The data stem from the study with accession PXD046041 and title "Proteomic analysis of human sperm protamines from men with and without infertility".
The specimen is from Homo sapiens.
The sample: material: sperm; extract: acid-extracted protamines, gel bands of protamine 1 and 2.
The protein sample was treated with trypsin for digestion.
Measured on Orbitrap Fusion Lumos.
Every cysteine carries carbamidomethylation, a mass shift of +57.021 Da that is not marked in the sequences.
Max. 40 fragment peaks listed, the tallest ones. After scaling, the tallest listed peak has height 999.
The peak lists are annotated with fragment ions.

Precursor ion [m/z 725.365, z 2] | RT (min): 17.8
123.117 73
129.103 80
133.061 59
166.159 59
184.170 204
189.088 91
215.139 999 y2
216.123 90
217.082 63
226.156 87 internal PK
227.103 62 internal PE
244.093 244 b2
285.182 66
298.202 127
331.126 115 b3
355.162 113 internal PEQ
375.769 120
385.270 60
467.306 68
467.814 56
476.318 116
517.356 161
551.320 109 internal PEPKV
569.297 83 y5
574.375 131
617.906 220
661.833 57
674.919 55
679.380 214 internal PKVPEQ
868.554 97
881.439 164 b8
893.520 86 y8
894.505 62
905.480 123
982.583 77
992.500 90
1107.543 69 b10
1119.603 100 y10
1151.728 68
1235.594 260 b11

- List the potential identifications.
  DQSPEPKVPEQPV 99%

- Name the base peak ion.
  The peak at m/z 215.139 is assigned to y2, which represents the last 2 residues (PV), charge 1+.